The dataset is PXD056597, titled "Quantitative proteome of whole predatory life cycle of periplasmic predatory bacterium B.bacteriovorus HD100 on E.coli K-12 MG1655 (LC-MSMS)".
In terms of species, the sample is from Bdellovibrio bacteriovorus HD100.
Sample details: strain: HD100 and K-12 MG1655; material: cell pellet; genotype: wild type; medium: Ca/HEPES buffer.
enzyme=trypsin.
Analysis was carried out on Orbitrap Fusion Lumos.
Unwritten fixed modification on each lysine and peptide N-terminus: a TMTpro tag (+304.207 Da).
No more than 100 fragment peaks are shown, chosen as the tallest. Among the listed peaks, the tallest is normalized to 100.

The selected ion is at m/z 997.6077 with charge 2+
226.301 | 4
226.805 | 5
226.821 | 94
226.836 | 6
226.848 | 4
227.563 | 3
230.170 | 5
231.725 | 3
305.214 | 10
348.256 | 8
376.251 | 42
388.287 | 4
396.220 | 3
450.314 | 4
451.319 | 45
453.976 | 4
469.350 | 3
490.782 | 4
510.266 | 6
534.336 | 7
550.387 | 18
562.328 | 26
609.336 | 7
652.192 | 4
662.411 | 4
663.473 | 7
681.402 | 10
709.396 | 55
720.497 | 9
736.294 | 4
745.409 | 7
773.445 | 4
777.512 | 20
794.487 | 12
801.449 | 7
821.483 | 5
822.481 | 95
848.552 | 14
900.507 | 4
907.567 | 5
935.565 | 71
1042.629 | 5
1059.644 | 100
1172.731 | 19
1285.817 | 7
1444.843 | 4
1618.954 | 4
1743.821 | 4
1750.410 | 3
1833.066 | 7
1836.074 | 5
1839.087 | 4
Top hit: AWFLLPNAGGLVK, probability 99%
PTMs: only the fixed ones
Chemical formula: C84[13C]14H154N18[15N]4O21
Precursor error: -0.1 ppm
Share of listed intensity explained: 73%
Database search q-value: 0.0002
Protein: ABC-type organic solvent transporter, solute-binding periplasmic protein (Bd3120, Q6MIN3)
Protein positions: 42-54
Observed mass: 1993.201 Da
Residues whose order the peaks leave open: P6-N7
Annotated peaks:
- 305.214: whole tag
- 348.256: a1
- 376.251: b1
- 451.319: y1
- 510.266: int PNAGGL
- 534.336: a2
- 550.387: y2
- 562.328: b2
- 663.473: y3
- 681.402: a3
- 709.396: b3
- 720.497: y4
- 777.512: y5
- 794.487: a4
- 822.481: b4
- 848.552: y6
- 907.567: a5
- 935.565: b5
- 1042.629: y8-NH3
- 1059.644: y8
- 1172.731: y9
- 1285.817: y10
- 1618.954: y12